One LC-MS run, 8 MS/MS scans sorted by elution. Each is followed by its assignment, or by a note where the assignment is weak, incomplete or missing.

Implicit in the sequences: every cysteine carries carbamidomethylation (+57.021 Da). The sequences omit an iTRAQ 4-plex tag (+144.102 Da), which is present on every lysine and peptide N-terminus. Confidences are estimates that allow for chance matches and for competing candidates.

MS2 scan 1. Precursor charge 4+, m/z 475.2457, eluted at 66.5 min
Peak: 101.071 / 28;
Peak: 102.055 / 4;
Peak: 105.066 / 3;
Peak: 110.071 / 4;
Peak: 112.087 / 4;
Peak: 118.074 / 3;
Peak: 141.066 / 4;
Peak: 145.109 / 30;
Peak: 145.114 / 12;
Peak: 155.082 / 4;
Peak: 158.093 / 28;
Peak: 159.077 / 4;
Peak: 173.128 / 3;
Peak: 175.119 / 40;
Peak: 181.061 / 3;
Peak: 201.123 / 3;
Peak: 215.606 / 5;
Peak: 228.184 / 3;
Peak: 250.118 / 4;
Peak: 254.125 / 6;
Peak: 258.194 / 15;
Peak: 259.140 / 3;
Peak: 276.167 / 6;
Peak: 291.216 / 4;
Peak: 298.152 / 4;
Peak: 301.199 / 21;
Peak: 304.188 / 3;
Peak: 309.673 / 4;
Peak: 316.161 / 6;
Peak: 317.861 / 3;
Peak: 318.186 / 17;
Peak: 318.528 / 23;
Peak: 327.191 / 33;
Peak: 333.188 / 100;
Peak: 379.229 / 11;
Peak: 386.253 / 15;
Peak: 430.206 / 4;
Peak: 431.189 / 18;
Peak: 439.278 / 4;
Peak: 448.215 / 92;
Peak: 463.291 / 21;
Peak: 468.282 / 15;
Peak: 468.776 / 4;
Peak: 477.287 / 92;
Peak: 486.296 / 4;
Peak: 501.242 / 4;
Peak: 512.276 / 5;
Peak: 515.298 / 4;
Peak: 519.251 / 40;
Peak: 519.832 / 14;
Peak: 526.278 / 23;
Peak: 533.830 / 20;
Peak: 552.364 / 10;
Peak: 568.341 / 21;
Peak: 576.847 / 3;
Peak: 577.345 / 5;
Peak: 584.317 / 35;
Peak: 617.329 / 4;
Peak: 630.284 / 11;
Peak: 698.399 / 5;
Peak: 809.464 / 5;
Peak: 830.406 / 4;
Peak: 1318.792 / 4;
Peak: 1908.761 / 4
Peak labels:
101.07: imm(Q)
102.06: imm(E)
112.09: imm(R-NH3)
141.07: internal GT-H2O
145.11: whole tag
158.09: y1-NH3
159.08: internal GT
173.13: internal LS-CO
175.12: y1
201.12: internal LS
215.61: y4-H2O^2
258.19: b1
259.14: y2-NH3
276.17: y2
316.16: y3-NH3
333.19: y3
386.25: b2
430.21: y4-H2O
431.19: y4-NH3
448.22: y4
477.29: b6-H3PO4^2
501.24: y5-H2O
515.30: b3
519.25: y5
526.28: b6^2
533.83: b7-H3PO4^2
577.35: b8-H3PO4^2
584.32: b4-H3PO4
617.33: b8-H2O^2
630.28: y6-NH3
830.41: y8-NH3
Ranking:
1. LQES(+79.97)PKLSQAN(+0.98)GTR (0.90)
Modified residues: phosphorylation on S4 and deamidation on N11
Theoretical neutral mass: 1896.9550 Da
Residues the ladder does not order: S4-K6, L7-Q9

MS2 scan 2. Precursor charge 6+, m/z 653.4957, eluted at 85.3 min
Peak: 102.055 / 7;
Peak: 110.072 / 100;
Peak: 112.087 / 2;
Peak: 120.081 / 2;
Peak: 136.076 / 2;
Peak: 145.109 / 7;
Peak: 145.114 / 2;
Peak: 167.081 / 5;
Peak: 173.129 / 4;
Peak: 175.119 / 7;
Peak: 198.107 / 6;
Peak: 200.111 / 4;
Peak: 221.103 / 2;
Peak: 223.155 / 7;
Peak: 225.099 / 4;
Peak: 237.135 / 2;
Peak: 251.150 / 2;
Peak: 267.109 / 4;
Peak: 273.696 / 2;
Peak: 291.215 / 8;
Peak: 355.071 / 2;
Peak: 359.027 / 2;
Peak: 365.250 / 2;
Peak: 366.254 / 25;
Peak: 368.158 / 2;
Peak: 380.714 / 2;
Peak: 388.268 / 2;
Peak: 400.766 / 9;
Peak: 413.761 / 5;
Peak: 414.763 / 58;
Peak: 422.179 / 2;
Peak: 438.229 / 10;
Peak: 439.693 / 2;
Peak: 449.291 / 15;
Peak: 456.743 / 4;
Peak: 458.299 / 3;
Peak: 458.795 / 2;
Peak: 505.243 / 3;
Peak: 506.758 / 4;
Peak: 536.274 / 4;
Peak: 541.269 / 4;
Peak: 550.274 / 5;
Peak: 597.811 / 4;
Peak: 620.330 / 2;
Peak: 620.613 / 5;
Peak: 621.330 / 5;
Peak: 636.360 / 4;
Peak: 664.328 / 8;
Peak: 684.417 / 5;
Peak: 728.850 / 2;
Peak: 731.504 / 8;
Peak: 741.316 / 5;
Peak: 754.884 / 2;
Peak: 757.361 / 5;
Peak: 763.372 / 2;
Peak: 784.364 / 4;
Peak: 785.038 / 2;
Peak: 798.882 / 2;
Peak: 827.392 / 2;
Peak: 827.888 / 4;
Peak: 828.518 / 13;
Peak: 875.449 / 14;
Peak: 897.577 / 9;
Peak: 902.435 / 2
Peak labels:
102.06: imm(E)
110.07: imm(H)
112.09: imm(R-NH3)
120.08: imm(F)
145.11: whole tag
223.16: internal HI-CO
225.10: internal HS
237.14: internal VH
251.15: internal HI
267.11: internal EH
273.70: y2-NH3^2
291.22: y1
366.25: y4^2
368.16: internal TEH
380.71: b5^2
400.77: y5-H3PO4^2
438.23: b6^2
449.29: y6-H3PO4^2
505.24: b12^3
506.76: b7^2
541.27: b8-H2O^2
550.27: b8^2
597.81: b9-H2O^2
664.33: b10^2
728.85: b11^2
731.50: y4
757.36: b12^2
875.45: b6
897.58: y6-H3PO4
Ranking:
1. RPFTNDHSLDEGM(+15.99)GLVHSNTATEHIPS(+79.97)PAKK as its M+1 isotope (0.90)
Modified residues: oxidation on M13 and phosphorylation on S27
Theoretical neutral mass: 3913.9148 Da
Residues the ladder does not order: R1-N5, L9-D10, M13-S27, P28-K30

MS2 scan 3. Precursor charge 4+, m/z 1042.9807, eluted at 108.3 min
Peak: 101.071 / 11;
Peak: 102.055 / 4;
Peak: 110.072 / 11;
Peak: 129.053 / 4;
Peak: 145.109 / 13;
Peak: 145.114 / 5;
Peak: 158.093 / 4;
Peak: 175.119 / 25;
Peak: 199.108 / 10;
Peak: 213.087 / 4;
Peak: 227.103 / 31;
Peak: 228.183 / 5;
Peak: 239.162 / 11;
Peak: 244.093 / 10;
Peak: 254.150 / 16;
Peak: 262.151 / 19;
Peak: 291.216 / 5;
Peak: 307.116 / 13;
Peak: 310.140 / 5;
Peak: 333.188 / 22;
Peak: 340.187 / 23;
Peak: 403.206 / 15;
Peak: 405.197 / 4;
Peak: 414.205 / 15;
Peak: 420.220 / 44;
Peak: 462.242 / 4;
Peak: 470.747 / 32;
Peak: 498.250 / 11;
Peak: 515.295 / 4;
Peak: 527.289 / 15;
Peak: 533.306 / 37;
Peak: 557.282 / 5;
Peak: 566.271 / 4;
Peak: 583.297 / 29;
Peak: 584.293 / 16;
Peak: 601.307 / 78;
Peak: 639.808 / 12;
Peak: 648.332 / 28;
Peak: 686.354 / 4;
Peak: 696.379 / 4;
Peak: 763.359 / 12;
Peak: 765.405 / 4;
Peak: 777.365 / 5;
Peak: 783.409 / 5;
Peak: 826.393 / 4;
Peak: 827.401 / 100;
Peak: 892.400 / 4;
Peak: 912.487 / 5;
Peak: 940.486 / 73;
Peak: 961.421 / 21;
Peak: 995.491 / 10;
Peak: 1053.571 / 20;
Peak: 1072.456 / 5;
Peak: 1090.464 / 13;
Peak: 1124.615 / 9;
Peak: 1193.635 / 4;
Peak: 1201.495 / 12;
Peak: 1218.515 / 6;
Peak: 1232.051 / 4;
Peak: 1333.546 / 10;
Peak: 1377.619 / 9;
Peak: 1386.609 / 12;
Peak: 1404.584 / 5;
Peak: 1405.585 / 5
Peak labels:
101.07: imm(Q)
102.06: imm(E)
145.11: whole tag
158.09: y1-NH3
175.12: y1
199.11: internal PT
213.09: internal PD
227.10: internal PE
244.09: internal DQ
262.15: y2
310.14: internal PPD
333.19: y3
340.19: internal PEL
403.21: b3
420.22: y4
515.30: y5-H2O
533.31: y5
583.30: b5-H2O
601.31: b5
648.33: y6
696.38: internal PPDNK
763.36: y7
783.41: internal PPDNKS
827.40: b7
892.40: y8
912.49: a8
940.49: b8
961.42: y9-H3PO4
1053.57: b9
1090.46: y10-H3PO4
1124.62: b10
1193.64: b11-H2O
1218.52: y11-H3PO4
1333.55: y12-H3PO4
1404.58: y13-H3PO4
1405.59: y13-H3PO4 iso1
Ranking:
1. SNGPTPELLASSPPDNKSPDEATAADQES(+79.97)EDDLSASR as its M+2 isotope (0.99)
Modified residues: phosphorylation on S29
Theoretical neutral mass: 4165.8692 Da
Residues the ladder does not order: S1-G3, P4-T5, P6-E7, S11-S29

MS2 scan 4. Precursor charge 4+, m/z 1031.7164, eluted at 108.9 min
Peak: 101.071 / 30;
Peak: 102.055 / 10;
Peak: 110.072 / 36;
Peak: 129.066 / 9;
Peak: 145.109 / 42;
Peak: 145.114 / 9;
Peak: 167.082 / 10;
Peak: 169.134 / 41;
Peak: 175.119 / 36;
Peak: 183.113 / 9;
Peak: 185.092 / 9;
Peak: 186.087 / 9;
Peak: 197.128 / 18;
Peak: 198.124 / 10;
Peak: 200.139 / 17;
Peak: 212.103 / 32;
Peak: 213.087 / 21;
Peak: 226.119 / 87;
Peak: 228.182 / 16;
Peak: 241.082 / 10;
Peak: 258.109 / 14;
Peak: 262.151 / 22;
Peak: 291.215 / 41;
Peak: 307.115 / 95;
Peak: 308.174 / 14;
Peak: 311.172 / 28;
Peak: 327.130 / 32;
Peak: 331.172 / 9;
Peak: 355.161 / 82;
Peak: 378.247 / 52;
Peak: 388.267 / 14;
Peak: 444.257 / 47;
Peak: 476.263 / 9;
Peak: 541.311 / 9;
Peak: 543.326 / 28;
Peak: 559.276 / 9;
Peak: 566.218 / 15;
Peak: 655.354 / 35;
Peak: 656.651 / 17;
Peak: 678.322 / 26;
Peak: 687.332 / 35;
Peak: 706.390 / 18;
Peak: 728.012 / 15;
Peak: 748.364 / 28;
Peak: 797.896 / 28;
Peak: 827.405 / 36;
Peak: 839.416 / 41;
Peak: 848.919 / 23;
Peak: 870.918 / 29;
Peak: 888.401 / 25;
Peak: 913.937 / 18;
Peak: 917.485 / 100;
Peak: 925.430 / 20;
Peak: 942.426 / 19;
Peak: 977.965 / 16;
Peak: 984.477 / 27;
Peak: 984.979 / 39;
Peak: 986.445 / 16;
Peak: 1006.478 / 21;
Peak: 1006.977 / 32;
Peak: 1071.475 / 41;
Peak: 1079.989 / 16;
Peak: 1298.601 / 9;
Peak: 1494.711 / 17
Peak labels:
101.07: imm(Q)
102.06: imm(E)
110.07: imm(H)
145.11: whole tag
175.12: y1
262.15: y2
327.13: internal NPD
331.17: y3-H3PO4
444.26: y4-H3PO4
543.33: y5-H3PO4
559.28: b4
566.22: internal PSDEH
656.65: b15^3
687.33: b5
706.39: y6-H3PO4
870.92: b13^2
917.49: y8-H3PO4
984.48: b15^2
984.98: b15^2 iso1
986.45: b8
1006.98: precursor-H3PO4^4
Ranking:
1. HGGYQPSDEHKTDLNPDN(+0.98)LQGGDDLDPNYVLS(+79.97)SR as its M+1 isotope (0.30)
2. HGGYQPSDEHKTDLNPDNLQGGDDLDPNYVLS(+79.97)SR as its M+2 isotope (0.25)
3. HGGYQPSDEHKTDLN(+0.98)PDNLQGGDDLDPNYVLS(+79.97)SR as its M+1 isotope (0.20)
4. HGGYQPSDEHKTDLNPDNLQ(+0.98)GGDDLDPNYVLS(+79.97)SR as its M+1 isotope (0.10)

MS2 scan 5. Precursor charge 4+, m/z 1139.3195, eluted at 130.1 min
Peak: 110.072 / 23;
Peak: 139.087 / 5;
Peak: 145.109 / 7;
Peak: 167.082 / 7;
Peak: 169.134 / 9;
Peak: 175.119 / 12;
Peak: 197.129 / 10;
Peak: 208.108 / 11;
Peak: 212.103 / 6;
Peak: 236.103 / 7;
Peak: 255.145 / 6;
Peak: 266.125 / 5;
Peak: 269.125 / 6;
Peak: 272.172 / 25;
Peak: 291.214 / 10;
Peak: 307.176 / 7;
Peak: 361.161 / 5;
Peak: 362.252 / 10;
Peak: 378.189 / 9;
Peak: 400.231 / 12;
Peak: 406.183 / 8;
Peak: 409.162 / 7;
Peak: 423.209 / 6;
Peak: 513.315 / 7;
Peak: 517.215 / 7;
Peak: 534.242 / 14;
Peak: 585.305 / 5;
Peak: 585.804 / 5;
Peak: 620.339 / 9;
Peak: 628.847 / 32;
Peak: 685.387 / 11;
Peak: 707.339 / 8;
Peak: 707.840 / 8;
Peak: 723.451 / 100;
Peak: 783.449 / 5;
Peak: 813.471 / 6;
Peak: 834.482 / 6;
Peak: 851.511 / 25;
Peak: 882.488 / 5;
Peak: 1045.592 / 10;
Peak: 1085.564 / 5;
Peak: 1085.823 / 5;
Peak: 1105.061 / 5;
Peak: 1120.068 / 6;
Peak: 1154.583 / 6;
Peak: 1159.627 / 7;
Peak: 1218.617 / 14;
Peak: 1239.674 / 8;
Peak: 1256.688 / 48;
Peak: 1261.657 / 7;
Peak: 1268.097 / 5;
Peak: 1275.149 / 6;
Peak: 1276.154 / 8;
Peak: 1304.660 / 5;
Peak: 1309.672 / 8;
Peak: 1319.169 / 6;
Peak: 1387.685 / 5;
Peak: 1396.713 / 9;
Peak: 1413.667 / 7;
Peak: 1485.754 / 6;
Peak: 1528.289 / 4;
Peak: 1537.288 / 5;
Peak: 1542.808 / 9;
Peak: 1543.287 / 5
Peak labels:
110.07: imm(H)
145.11: whole tag
169.13: internal PV-CO
175.12: y1
197.13: internal PV
212.10: internal PN
255.15: y2-NH3
266.13: internal HQ
269.13: internal PNG
272.17: y2
400.23: y3
406.18: internal PNGH
513.32: y4
534.24: internal PNGHQ
585.31: b10-H3PO4^2
585.80: b10-H3PO4^2 iso1
620.34: y11-NH3^2
628.85: y11^2
685.39: y12^2
707.34: b12-H3PO4^2
707.84: b12-H3PO4^2 iso1
723.45: y6
783.45: y14^2
813.47: b6
834.48: y7-NH3
851.51: y7
882.49: b7-H3PO4
1045.59: y9
1154.58: b21-H3PO4^2
1159.63: y10
1218.62: b22-H3PO4^2
1256.69: y11
1275.15: b23-H3PO4^2
1413.67: b12-H3PO4
Ranking:
1. RLAAQES(+79.97)SEAEDVTVDRGPVAQLSSS(+79.97)PVLPNGHQPLLQPR as its M+1 isotope (0.35)
2. RLAAQESS(+79.97)EAEDVTVDRGPVAQLSSS(+79.97)PVLPNGHQPLLQPR as its M+1 isotope (0.25)
3. RLAAQES(+79.97)SEAEDVTVDRGPVAQLSS(+79.97)SPVLPNGHQPLLQPR as its M+1 isotope (0.10)
4. RLAAQES(+79.97)SEAEDVTVDRGPVAQLS(+79.97)SSPVLPNGHQPLLQPR as its M+1 isotope (0.05)

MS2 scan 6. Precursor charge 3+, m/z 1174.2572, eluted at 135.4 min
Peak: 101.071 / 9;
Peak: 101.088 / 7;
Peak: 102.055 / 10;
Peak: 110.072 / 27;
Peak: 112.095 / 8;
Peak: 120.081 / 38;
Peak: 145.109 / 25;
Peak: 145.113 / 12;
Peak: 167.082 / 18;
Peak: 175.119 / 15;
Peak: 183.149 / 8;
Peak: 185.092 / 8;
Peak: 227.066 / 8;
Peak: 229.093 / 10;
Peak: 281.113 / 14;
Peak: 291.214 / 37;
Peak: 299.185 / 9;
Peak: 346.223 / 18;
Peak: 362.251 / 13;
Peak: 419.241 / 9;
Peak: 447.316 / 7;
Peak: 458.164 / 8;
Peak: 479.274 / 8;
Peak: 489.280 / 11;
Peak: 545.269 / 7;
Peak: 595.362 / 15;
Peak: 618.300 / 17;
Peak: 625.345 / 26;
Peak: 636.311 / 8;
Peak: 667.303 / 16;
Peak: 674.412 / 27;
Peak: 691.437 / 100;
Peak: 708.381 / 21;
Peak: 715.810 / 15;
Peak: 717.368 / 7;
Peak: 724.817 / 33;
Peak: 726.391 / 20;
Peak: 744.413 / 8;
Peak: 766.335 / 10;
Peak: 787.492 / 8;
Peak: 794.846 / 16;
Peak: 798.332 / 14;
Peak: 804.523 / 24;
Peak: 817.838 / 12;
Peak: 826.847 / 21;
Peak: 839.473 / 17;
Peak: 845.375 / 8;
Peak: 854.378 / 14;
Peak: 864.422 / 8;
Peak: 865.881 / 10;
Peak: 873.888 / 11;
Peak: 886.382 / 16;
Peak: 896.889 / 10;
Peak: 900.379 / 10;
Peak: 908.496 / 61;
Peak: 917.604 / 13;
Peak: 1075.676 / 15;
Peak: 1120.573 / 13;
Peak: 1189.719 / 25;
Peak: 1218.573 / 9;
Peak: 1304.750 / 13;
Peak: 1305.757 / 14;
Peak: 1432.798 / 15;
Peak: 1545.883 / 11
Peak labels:
101.07: imm(Q)
102.06: imm(E)
120.08: imm(F)
145.11: whole tag
229.09: internal NN
291.21: y1
299.19: b2
346.22: y4^2
447.32: y2
458.16: internal NNND
479.27: b4-H2O
595.36: y9^2
625.35: b5
674.41: y4-NH3
691.44: y4
708.38: b6-H2O
726.39: b6
787.49: y5-NH3
804.52: y5
839.47: b7
908.50: b8-H3PO4
917.60: y6
1075.68: y8
1120.57: b10-H3PO4
1189.72: y9
1304.75: y10
1305.76: y10 iso1
1432.80: y11
1545.88: y12
Ranking:
1. PGPTQTLS(+79.97)PN(+0.98)GENNNDIIQDNGTIIPFRK as its M+1 isotope (0.80)

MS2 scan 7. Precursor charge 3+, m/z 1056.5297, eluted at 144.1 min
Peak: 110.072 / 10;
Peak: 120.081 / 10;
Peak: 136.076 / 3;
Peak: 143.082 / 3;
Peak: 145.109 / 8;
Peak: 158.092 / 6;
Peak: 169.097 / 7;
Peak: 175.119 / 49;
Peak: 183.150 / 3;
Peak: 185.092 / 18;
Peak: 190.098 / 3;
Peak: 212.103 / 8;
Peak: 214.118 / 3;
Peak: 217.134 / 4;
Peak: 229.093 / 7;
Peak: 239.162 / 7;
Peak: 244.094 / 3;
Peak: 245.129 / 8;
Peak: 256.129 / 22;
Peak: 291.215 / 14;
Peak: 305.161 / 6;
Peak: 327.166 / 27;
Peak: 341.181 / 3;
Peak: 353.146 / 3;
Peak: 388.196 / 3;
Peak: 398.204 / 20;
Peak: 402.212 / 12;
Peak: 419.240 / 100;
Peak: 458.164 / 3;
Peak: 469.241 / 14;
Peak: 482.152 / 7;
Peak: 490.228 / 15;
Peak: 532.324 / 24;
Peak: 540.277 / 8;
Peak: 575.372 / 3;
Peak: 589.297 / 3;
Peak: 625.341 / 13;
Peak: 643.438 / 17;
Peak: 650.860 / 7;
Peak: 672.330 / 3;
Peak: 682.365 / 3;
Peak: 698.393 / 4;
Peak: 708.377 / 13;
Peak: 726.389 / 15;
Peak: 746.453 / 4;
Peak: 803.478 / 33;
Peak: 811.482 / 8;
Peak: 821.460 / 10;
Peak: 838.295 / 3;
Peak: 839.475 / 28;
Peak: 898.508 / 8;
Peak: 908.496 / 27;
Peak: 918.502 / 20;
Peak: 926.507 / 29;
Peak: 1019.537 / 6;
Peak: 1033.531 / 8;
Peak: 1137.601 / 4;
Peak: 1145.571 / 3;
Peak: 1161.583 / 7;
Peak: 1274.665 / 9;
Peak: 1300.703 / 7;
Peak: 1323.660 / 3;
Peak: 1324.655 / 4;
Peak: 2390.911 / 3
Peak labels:
120.08: imm(F)
145.11: whole tag
158.09: y1-NH3
175.12: y1
185.09: internal SP
212.10: internal PN
217.13: internal PF-CO
229.09: internal NN
244.09: internal EN
245.13: internal PF
256.13: internal GPT
305.16: y2-NH3
327.17: internal PTQ
402.21: y3-NH3
419.24: y3
458.16: internal NNND
532.32: y4
625.34: b5
698.39: a6
708.38: b6-H2O
726.39: b6
746.45: y6
803.48: y7
811.48: a7
821.46: b7-H2O
839.48: b7
898.51: a8
908.50: b8-H2O
918.50: y8
926.51: b8
1033.53: y9
1137.60: b10
1161.58: y10
1274.67: y11
1323.66: b12
1324.66: b12 iso1
Ranking:
1. PGPTQTLSPNGENNNDIIQDN(+0.98)GTIIPFR (0.98)
Modified residues: deamidation on N21
Theoretical neutral mass: 3166.5653 Da
Residues the ladder does not order: P1-Q5, P9-N10, G11-E12, N13-I17, T23-I24, P26-F27

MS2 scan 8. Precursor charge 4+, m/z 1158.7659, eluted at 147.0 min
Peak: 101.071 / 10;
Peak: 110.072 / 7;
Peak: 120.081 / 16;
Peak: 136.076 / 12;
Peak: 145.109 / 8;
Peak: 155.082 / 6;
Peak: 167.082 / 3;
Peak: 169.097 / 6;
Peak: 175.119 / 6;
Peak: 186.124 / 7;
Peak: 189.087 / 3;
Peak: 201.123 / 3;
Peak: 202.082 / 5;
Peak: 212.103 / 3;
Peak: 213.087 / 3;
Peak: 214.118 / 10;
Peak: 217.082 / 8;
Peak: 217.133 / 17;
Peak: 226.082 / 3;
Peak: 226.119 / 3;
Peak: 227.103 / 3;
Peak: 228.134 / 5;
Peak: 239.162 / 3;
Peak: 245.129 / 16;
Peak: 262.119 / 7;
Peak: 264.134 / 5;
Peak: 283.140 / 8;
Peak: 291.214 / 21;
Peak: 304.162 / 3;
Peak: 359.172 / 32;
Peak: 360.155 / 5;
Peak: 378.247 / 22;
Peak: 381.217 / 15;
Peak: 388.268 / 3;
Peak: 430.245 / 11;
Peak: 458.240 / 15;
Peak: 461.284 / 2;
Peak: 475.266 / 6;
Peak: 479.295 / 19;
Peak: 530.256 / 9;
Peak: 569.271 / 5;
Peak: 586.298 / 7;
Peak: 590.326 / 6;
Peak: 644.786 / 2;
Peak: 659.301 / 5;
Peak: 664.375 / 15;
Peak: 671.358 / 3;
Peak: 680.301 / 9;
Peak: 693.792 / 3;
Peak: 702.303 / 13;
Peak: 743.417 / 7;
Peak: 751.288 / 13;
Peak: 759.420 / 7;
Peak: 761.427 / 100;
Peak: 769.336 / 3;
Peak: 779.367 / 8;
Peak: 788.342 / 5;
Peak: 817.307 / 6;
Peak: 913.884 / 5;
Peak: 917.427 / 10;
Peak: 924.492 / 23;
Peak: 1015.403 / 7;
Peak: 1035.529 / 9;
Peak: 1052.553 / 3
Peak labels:
101.07: imm(Q)
120.08: imm(F)
136.08: imm(Y)
145.11: whole tag
155.08: internal PG
186.12: internal NV-CO
189.09: internal TS
201.12: internal LS
202.08: internal NS
214.12: internal NV
217.08: internal SE
217.13: internal PF-CO
228.13: internal VQ
245.13: internal PF
262.12: internal FN
283.14: internal PGQ
291.21: y1
359.17: internal PFN
378.25: y2
381.22: y6^2
458.24: internal PFNV
461.28: y3-H2O
479.30: y3
586.30: internal PFNVQ
590.33: y4-NH3
644.79: b10-H3PO4^2
664.38: y5
671.36: b5-H3PO4
702.30: b11-H3PO4^2
743.42: y6-H2O
751.29: b11^2
761.43: y6
769.34: b5
917.43: b7-H3PO4
924.49: y7
1015.40: b7
1035.53: y8-NH3
1052.55: y8
Ranking:
1. VRSS(+79.97)DMDQQDDMLSGMENSNVSENDIPFNVQYPGQTSK as its M+1 isotope (0.40)
2. VRS(+79.97)SDMDQQDDMLSGMENSNVSENDIPFNVQYPGQTSK as its M+1 isotope (0.35)

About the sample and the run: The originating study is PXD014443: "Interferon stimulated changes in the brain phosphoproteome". Sample from Mus musculus. Sample conditions: material: primary astrocytes; extract: singly phosphorylated peptides; fraction: 2. Proteins were cut into peptides with trypsin. The spectra were recorded on Q Exactive.